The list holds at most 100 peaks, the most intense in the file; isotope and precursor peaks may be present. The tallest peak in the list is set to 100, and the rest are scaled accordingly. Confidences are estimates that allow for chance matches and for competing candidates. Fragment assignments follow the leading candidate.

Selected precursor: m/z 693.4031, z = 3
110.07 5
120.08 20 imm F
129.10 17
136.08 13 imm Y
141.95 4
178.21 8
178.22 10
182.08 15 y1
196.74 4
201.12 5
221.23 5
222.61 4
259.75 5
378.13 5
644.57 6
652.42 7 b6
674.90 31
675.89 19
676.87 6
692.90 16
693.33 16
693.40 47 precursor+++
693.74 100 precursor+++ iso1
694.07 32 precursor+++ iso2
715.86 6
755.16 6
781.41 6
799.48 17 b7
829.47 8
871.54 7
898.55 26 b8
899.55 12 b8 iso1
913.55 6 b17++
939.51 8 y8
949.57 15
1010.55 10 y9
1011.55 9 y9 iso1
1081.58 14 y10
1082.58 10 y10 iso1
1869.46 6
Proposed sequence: [Acetyl]-ALLRGVFVVAAKRTPFGAY
Confidence: 90%
Elemental formula: C99H156N26O23
Error: +1.8 ppm
Source protein: 3-ketoacyl-CoA thiolase, mitochondrial (ACAA2, P42765)
Residues: 2-20
Observed mass: 2077.187 Da
Residues whose order the peaks leave open: A1-V6, K12-G17

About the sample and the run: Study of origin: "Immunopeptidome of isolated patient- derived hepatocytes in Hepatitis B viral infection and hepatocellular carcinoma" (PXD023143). Organism(s): Homo sapiens. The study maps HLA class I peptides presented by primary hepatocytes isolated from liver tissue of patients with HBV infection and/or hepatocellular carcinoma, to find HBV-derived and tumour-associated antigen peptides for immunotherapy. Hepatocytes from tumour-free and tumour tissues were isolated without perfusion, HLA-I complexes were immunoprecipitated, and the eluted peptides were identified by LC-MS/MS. Experimental condition: extract: HLA-I bound peptides (immunoprecipitation). Peptides analyzed as is, no protease digest. The spectra come from Orbitrap Fusion Lumos, and fragmentation was by HCD.